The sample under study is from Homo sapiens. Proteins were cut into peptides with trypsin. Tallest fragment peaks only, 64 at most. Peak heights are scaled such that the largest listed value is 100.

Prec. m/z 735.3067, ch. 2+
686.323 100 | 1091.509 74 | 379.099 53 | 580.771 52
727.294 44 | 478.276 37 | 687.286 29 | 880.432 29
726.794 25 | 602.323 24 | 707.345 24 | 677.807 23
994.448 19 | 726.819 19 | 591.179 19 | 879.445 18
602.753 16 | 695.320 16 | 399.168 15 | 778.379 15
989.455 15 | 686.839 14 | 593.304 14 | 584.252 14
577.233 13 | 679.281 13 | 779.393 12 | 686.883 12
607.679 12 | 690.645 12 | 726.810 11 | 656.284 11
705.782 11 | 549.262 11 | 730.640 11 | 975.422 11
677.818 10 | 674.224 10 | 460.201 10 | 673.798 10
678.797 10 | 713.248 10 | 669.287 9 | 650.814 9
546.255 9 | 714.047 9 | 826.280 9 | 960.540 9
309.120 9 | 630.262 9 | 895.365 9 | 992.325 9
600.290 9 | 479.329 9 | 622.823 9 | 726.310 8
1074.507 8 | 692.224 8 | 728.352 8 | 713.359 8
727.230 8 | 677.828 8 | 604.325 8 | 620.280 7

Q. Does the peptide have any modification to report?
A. Yes. Modification(s): phosphorylation on S3.

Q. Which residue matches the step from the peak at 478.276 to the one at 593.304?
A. Here the gap is 115.028, a match for aspartate (D) with its residue mass of 115.027.

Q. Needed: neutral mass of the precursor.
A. The m/z less the proton mass (1.00728), all multiplied by 2, is 1468.599 Da.

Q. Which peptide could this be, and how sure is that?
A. PNS(+79.97)PDTANDGFVR
Confidence: 0.99

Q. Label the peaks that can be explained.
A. b3 (379.099), y4 (478.276), y10(2+) (546.255), y11-98(2+) (580.771), b5 (591.179), y5 (593.304), b6-18 (674.224), prec-98(2+) (686.323), b6 (692.224), y6 (707.345), prec-18(2+) (726.310), prec-17(2+) (726.794), prec-18(2+) 13C (726.810), y7 (778.379), b9 (992.325), y9 (994.448), y10 (1091.509)

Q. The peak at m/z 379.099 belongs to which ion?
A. What appears at m/z 379.099 is b3, namely the first 3 residues (PNS), charge 1+.